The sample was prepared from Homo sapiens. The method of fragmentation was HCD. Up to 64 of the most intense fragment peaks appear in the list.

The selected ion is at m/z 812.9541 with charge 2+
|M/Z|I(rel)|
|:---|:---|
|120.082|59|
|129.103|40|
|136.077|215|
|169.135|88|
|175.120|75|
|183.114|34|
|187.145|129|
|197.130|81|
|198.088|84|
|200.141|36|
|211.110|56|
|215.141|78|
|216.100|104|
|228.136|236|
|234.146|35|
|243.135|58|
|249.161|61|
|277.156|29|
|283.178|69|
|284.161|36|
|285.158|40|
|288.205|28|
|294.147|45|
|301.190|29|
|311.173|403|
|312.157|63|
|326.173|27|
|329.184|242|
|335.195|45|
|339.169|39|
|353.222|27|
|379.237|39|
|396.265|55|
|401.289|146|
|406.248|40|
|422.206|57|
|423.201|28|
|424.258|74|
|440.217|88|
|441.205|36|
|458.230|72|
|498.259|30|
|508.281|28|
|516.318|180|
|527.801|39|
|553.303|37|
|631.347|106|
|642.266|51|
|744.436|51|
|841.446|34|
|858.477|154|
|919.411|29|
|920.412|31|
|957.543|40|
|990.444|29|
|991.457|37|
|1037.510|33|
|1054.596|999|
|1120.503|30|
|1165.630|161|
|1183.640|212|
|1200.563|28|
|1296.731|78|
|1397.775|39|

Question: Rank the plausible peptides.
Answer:
  INTIEPVNIDDLIR 0.99

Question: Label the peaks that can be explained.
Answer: 169.135 = int PV-CO, 175.120 = y1, 187.145 = int TI-CO, 197.130 = int PV, 198.088 = int NT-H2O, 200.141 = a2, 211.110 = b2-NH3, 215.141 = int TI, 216.100 = int NT, 228.136 = b2, 243.135 = int IE, 288.205 = y2, 301.190 = a3, 311.173 = b3-H2O, 312.157 = b3-NH3, 326.173 = int EPV, 329.184 = b3, 401.289 = y3, 424.258 = b4-H2O, 440.217 = int EPVN, 458.230 = int NTIE, 516.318 = y4, 527.801 = y9++, 553.303 = b5-H2O, 631.347 = y5, 744.436 = y6, 841.446 = y7-NH3, 858.477 = y7, 957.543 = y8, 1054.596 = y9, 1165.630 = y10-H2O, 1183.640 = y10, 1296.731 = y11, 1397.775 = y12